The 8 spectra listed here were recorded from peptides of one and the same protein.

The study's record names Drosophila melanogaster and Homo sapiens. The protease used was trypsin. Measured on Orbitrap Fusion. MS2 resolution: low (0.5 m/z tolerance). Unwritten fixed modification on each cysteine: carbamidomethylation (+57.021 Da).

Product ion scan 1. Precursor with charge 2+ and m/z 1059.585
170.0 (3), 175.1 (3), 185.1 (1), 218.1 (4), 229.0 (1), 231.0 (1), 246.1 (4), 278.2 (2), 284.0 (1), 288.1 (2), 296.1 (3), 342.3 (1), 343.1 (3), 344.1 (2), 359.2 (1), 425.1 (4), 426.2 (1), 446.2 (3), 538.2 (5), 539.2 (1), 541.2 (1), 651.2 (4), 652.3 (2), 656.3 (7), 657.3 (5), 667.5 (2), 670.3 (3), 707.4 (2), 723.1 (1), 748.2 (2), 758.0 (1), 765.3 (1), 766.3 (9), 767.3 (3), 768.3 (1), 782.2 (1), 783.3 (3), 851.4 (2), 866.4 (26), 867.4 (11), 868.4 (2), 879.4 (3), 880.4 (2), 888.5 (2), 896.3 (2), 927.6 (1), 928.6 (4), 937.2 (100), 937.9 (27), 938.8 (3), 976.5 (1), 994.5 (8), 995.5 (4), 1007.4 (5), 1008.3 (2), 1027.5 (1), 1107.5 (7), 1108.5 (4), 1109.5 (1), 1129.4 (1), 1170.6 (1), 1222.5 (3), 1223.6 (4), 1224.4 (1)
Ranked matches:
1) NMPPTELLDLQPLPISALR, almost certain
Ions assigned:
170.0 3 ?
175.1 3 y1
185.1 1 ?
218.1 4 a2
229.0 1 ?
231.0 1 ?
246.1 4 b2
278.2 2 ?
284.0 1 ?
288.1 2 ?
296.1 3 ?
342.3 1 ?
343.1 3 b3
344.1 2 ?
359.2 1 ?
425.1 4 ?
426.2 1 ?
446.2 3 y4
538.2 5 ?
539.2 1 ?
541.2 1 ?
651.2 4 ?
652.3 2 ?
656.3 7 y6
657.3 5 ?
667.5 2 ?
670.3 3 b6
707.4 2 ?
723.1 1 ?
748.2 2 ?
758.0 1 ?
765.3 1 ?
766.3 9 b7-NH3
767.3 3 b7-NH3 isotope
768.3 1 ?
782.2 1 ?
783.3 3 b7
851.4 2 ?
866.4 26 y8
867.4 11 y8 isotope
868.4 2 ?
879.4 3 ?
880.4 2 ?
888.5 2 ?
896.3 2 b8
927.6 1 ?
928.6 4 ?
937.2 100 y17++
937.9 27 ?
938.8 3 ?
976.5 1 ?
994.5 8 y9
995.5 4 y9 isotope
1007.4 5 ?
1008.3 2 ?
1027.5 1 ?
1107.5 7 ?
1108.5 4 ?
1109.5 1 ?
1129.4 1 ?
1170.6 1 ?
1222.5 3 y11
1223.6 4 ?
1224.4 1 ?

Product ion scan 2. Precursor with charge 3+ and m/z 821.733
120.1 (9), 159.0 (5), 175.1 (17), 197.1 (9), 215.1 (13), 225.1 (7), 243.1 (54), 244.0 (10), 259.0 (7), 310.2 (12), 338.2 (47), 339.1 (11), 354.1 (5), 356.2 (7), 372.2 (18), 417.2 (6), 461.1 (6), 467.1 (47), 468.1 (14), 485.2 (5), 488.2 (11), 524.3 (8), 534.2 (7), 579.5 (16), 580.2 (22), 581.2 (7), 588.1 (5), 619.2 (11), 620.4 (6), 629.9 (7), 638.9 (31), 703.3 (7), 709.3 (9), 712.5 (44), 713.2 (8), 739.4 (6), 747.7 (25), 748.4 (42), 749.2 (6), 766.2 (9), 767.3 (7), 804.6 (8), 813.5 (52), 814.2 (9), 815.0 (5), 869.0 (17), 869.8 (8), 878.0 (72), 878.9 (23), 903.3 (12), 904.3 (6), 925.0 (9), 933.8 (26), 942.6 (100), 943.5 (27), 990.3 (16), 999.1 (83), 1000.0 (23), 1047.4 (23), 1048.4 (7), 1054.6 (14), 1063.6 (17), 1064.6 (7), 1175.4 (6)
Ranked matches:
1) [-17.0265]-QLLELEEMAFTQGSHFMANKR, almost certain
Ions assigned:
120.1 9 F immonium
159.0 5 ?
175.1 17 y1
197.1 9 a2
215.1 13 ?
225.1 7 b2
243.1 54 ?
244.0 10 ?
259.0 7 ?
310.2 12 y5++ or a3
338.2 47 b3
339.1 11 ?
354.1 5 ?
356.2 7 ?
372.2 18 ?
417.2 6 y3
461.1 6 ?
467.1 47 b4
468.1 14 b4 isotope
485.2 5 b8++
488.2 11 y4
524.3 8 y9++
534.2 7 ?
579.5 16 ?
580.2 22 b5
581.2 7 b5 isotope
588.1 5 y10++
619.2 11 y5
620.4 6 ?
629.9 7 y11-H2O++
638.9 31 y11++
703.3 7 ?
709.3 9 b6
712.5 44 y12++
713.2 8 ?
739.4 6 ?
747.7 25 ?
748.4 42 ?
749.2 6 ?
766.2 9 y6
767.3 7 ?
804.6 8 ?
813.5 52 y14++
814.2 9 ?
815.0 5 ?
869.0 17 y15-H2O++
869.8 8 ?
878.0 72 y15++
878.9 23 ?
903.3 12 y7
904.3 6 y7 isotope
925.0 9 ?
933.8 26 y16-NH3++ or y16-H2O++
942.6 100 y16++
943.5 27 ?
990.3 16 y8
999.1 83 y17++
1000.0 23 ?
1047.4 23 y9
1048.4 7 y9 isotope
1054.6 14 y18-H2O++
1063.6 17 y18++
1064.6 7 ?
1175.4 6 y10

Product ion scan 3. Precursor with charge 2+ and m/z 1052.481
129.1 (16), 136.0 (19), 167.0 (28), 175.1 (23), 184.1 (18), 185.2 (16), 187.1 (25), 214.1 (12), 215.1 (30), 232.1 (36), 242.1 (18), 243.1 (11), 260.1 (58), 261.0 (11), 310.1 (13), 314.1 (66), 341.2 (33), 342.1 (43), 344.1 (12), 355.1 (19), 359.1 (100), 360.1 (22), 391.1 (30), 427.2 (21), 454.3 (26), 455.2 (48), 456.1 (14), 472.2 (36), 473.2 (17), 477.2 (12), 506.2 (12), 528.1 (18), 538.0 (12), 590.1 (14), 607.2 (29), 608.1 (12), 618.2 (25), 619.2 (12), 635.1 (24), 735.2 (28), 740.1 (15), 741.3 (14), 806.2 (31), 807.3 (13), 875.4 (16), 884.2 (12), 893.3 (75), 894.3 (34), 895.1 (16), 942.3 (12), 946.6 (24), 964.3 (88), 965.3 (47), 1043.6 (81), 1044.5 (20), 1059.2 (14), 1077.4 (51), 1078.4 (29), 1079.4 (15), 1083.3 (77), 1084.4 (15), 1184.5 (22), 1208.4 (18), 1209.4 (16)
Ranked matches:
1) QMVLYCTMLASAQTDSER, almost certain
Ions assigned:
129.1 16 ?
136.0 19 Y immonium
167.0 28 ?
175.1 23 y1
184.1 18 ?
185.2 16 ?
187.1 25 ?
214.1 12 ?
215.1 30 ?
232.1 36 a2
242.1 18 b2-H2O
243.1 11 ?
260.1 58 b2
261.0 11 ?
310.1 13 ?
314.1 66 ?
341.2 33 ?
342.1 43 b3-NH3
344.1 12 ?
355.1 19 ?
359.1 100 b3
360.1 22 b3 isotope
391.1 30 y3
427.2 21 ?
454.3 26 b4-H2O
455.2 48 b4-NH3
456.1 14 b4-NH3 isotope
472.2 36 b4
473.2 17 ?
477.2 12 ?
506.2 12 y4
528.1 18 ?
538.0 12 ?
590.1 14 y5-NH3
607.2 29 y5
608.1 12 y5 isotope
618.2 25 b5-NH3
619.2 12 b5-NH3 isotope
635.1 24 b5
735.2 28 y6
740.1 15 ?
741.3 14 ?
806.2 31 y7
807.3 13 y7 isotope
875.4 16 ?
884.2 12 ?
893.3 75 y8
894.3 34 y8 isotope
895.1 16 ?
942.3 12 ?
946.6 24 ?
964.3 88 y9
965.3 47 y9 isotope
1043.6 81 p-H2O++
1044.5 20 ?
1059.2 14 ?
1077.4 51 y10
1078.4 29 y10 isotope
1079.4 15 ?
1083.3 77 ?
1084.4 15 ?
1184.5 22 ?
1208.4 18 y11
1209.4 16 y11 isotope

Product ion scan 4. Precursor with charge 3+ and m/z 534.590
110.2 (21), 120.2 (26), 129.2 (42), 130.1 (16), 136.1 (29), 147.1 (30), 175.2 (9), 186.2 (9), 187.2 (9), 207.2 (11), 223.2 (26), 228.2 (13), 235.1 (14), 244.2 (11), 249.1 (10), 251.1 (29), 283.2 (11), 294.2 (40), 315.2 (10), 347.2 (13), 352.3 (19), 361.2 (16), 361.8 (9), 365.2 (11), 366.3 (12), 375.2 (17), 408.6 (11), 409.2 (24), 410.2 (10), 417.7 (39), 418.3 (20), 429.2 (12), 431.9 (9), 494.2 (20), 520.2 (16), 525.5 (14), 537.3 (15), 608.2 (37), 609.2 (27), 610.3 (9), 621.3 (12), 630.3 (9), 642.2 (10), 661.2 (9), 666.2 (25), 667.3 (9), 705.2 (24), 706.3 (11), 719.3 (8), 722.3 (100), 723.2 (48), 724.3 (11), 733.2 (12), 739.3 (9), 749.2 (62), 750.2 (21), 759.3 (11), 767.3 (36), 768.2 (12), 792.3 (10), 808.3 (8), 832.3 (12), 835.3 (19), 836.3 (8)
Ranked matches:
1) HINEDGTINAQDFK, almost certain
Ions assigned:
110.2 21 ?
120.2 26 ?
129.2 42 ?
130.1 16 ?
136.1 29 ?
147.1 30 y1
175.2 9 ?
186.2 9 ?
187.2 9 ?
207.2 11 ?
223.2 26 ?
228.2 13 ?
235.1 14 ?
244.2 11 ?
249.1 10 ?
251.1 29 b2
283.2 11 ?
294.2 40 y2
315.2 10 ?
347.2 13 ?
352.3 19 ?
361.2 16 ?
361.8 9 y6++
365.2 11 b3
366.3 12 ?
375.2 17 ?
408.6 11 ?
409.2 24 y3
410.2 10 ?
417.7 39 ?
418.3 20 y7++
429.2 12 ?
431.9 9 ?
494.2 20 b4
520.2 16 y4-NH3
525.5 14 ?
537.3 15 y4
608.2 37 y5
609.2 27 ?
610.3 9 ?
621.3 12 ?
630.3 9 ?
642.2 10 ?
661.2 9 ?
666.2 25 b6
667.3 9 b6 isotope
705.2 24 y6-NH3
706.3 11 y6-NH3 isotope
719.3 8 ?
722.3 100 y6
723.2 48 y6 isotope
724.3 11 ?
733.2 12 ?
739.3 9 ?
749.2 62 ?
750.2 21 ?
759.3 11 ?
767.3 36 b7
768.2 12 b7 isotope
792.3 10 ?
808.3 8 ?
832.3 12 ?
835.3 19 y7
836.3 8 y7 isotope

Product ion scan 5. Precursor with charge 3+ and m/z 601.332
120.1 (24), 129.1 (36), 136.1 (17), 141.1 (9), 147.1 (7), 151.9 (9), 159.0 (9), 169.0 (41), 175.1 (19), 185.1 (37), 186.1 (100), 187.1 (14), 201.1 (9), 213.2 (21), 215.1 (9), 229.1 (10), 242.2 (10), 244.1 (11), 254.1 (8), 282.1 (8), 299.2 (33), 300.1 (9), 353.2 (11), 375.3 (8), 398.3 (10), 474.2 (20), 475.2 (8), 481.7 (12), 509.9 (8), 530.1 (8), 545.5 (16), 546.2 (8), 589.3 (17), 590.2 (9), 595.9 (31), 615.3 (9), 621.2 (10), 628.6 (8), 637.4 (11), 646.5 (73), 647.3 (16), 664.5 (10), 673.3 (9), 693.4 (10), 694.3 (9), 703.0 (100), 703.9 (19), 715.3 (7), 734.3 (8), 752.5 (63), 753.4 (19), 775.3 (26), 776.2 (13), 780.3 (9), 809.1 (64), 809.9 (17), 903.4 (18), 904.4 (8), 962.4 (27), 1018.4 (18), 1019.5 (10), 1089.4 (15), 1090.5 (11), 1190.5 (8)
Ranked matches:
1) GQLVITTADKWDVLSR, almost certain
Ions assigned:
120.1 24 ?
129.1 36 ?
136.1 17 ?
141.1 9 ?
147.1 7 ?
151.9 9 ?
159.0 9 W immonium
169.0 41 b2-NH3
175.1 19 y1
185.1 37 ?
186.1 100 b2
187.1 14 ?
201.1 9 ?
213.2 21 ?
215.1 9 ?
229.1 10 ?
242.2 10 ?
244.1 11 y2-H2O
254.1 8 ?
282.1 8 b3-NH3
299.2 33 b3
300.1 9 ?
353.2 11 ?
375.3 8 y3
398.3 10 b4
474.2 20 y4
475.2 8 y4 isotope
481.7 12 ?
509.9 8 y8++
530.1 8 ?
545.5 16 y9++
546.2 8 ?
589.3 17 y5
590.2 9 y5 isotope
595.9 31 y10++
615.3 9 ?
621.2 10 ?
628.6 8 ?
637.4 11 y11-H2O++
646.5 73 y11++
647.3 16 ?
664.5 10 ?
673.3 9 ?
693.4 10 ?
694.3 9 ?
703.0 100 y12++
703.9 19 ?
715.3 7 ?
734.3 8 ?
752.5 63 y13++
753.4 19 ?
775.3 26 y6
776.2 13 y6 isotope
780.3 9 ?
809.1 64 y14++
809.9 17 ?
903.4 18 y7
904.4 8 y7 isotope
962.4 27 ?
1018.4 18 y8
1019.5 10 y8 isotope
1089.4 15 y9
1090.5 11 y9 isotope
1190.5 8 y10

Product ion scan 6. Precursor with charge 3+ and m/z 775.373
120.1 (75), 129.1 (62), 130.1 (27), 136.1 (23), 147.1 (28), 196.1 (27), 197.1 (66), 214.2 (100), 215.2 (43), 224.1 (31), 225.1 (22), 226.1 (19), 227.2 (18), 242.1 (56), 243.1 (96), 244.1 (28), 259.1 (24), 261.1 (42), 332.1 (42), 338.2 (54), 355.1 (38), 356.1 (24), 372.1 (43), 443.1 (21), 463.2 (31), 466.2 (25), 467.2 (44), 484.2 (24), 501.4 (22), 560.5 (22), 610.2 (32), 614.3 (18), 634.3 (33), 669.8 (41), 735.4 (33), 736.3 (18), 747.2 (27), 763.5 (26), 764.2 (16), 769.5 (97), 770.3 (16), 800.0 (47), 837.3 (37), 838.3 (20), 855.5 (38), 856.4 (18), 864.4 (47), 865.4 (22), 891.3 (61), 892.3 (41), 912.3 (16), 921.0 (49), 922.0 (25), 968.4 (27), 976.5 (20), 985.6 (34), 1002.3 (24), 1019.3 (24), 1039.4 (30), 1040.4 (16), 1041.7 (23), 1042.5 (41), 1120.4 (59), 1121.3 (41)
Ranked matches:
1) QLLELEEMAFTQGSHFMANK, almost certain
Ions assigned:
120.1 75 F immonium
129.1 62 y1-H2O
130.1 27 ?
136.1 23 ?
147.1 28 y1
196.1 27 ?
197.1 66 ?
214.2 100 a2
215.2 43 ?
224.1 31 ?
225.1 22 ?
226.1 19 ?
227.2 18 ?
242.1 56 b2
243.1 96 y2-H2O
244.1 28 ?
259.1 24 ?
261.1 42 y2
332.1 42 y3
338.2 54 b3-NH3
355.1 38 b3
356.1 24 ?
372.1 43 ?
443.1 21 ?
463.2 31 y4
466.2 25 b4-H2O
467.2 44 b4-NH3
484.2 24 b4
501.4 22 ?
560.5 22 ?
610.2 32 y5
614.3 18 y16+++
634.3 33 y11++
669.8 41 y12++
735.4 33 y13++
736.3 18 ?
747.2 27 y6
763.5 26 ?
764.2 16 ?
769.5 97 p-H2O+++
770.3 16 ?
800.0 47 y14++
837.3 37 ?
838.3 20 ?
855.5 38 b7
856.4 18 b7 isotope
864.4 47 y15++
865.4 22 ?
891.3 61 y8
892.3 41 y8 isotope
912.3 16 ?
921.0 49 y16++
922.0 25 ?
968.4 27 b8-H2O
976.5 20 y17-H2O++
985.6 34 y17++
1002.3 24 y9-NH3
1019.3 24 y9
1039.4 30 b9-H2O
1040.4 16 ?
1041.7 23 ?
1042.5 41 y18++
1120.4 59 y10
1121.3 41 y10 isotope

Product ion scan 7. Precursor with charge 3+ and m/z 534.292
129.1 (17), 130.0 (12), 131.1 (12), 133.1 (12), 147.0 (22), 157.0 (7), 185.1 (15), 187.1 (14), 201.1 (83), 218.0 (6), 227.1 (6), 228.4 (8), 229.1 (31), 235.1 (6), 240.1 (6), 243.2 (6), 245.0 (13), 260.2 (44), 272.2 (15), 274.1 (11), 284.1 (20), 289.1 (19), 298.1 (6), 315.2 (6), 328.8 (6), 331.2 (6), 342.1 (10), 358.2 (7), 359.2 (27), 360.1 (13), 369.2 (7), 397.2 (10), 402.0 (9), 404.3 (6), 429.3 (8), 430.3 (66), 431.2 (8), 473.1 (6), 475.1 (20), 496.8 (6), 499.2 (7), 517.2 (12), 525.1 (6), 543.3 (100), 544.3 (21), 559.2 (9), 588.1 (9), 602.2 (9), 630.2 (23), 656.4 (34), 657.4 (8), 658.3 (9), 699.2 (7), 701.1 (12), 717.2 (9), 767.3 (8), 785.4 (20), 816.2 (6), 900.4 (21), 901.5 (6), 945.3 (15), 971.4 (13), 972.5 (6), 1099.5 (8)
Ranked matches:
1) DILCGAADEILAVLK, almost certain
Ions assigned:
129.1 17 ?
130.0 12 ?
131.1 12 ?
133.1 12 ?
147.0 22 y1
157.0 7 ?
185.1 15 ?
187.1 14 ?
201.1 83 a2
218.0 6 ?
227.1 6 ?
228.4 8 ?
229.1 31 b2
235.1 6 ?
240.1 6 ?
243.2 6 y2-NH3
245.0 13 ?
260.2 44 y2
272.2 15 y5++
274.1 11 ?
284.1 20 ?
289.1 19 ?
298.1 6 ?
315.2 6 ?
328.8 6 y6++
331.2 6 ?
342.1 10 b3
358.2 7 ?
359.2 27 y3
360.1 13 ?
369.2 7 ?
397.2 10 ?
402.0 9 ?
404.3 6 ?
429.3 8 ?
430.3 66 y4
431.2 8 y4 isotope
473.1 6 b9++
475.1 20 ?
496.8 6 ?
499.2 7 ?
517.2 12 ?
525.1 6 ?
543.3 100 y5
544.3 21 y5 isotope
559.2 9 b5
588.1 9 ?
602.2 9 a6
630.2 23 b6 or y12++
656.4 34 y6
657.4 8 y6 isotope
658.3 9 ?
699.2 7 ?
701.1 12 b7
717.2 9 ?
767.3 8 ?
785.4 20 y7
816.2 6 b8
900.4 21 y8
901.5 6 y8 isotope
945.3 15 b9
971.4 13 y9
972.5 6 y9 isotope
1099.5 8 y11

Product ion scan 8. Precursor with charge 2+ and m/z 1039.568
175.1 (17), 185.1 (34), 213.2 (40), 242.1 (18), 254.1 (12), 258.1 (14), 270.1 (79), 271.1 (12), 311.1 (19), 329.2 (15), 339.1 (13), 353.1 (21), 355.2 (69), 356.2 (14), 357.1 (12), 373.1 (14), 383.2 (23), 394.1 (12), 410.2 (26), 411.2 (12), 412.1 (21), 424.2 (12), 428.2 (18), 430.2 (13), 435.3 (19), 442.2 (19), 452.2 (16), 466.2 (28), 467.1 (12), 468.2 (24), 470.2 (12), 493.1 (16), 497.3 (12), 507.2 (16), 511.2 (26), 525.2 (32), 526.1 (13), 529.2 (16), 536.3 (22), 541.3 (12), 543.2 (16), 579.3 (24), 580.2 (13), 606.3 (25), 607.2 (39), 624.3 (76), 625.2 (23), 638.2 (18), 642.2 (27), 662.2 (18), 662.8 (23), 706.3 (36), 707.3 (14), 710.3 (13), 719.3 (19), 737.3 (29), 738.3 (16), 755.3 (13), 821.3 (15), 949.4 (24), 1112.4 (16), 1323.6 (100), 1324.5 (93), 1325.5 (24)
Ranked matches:
1) LVGLSATLPNYQDVATFLR, almost certain
Ions assigned:
175.1 17 y1
185.1 34 a2
213.2 40 b2
242.1 18 a3
254.1 12 ?
258.1 14 ?
270.1 79 b3
271.1 12 ?
311.1 19 ?
329.2 15 ?
339.1 13 ?
353.1 21 ?
355.2 69 a4
356.2 14 ?
357.1 12 ?
373.1 14 ?
383.2 23 b4
394.1 12 ?
410.2 26 ?
411.2 12 ?
412.1 21 ?
424.2 12 ?
428.2 18 ?
430.2 13 ?
435.3 19 y3
442.2 19 a5
452.2 16 b5-H2O
466.2 28 ?
467.1 12 ?
468.2 24 ?
470.2 12 b5
493.1 16 ?
497.3 12 ?
507.2 16 ?
511.2 26 ?
525.2 32 ?
526.1 13 ?
529.2 16 ?
536.3 22 y4
541.3 12 b6
543.2 16 ?
579.3 24 ?
580.2 13 ?
606.3 25 ?
607.2 39 y5
624.3 76 b7-H2O
625.2 23 b7-H2O isotope
638.2 18 ?
642.2 27 b7
662.2 18 ?
662.8 23 ?
706.3 36 y6
707.3 14 y6 isotope
710.3 13 ?
719.3 19 ?
737.3 29 b8-H2O
738.3 16 b8-H2O isotope
755.3 13 b8
821.3 15 y7
949.4 24 y8
1112.4 16 y9
1323.6 100 y11
1324.5 93 y11 isotope
1325.5 24 ?

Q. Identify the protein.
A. U5 small nuclear ribonucleoprotein 200 kDa helicase (Brr2, Q9VUV9, Drosophila melanogaster).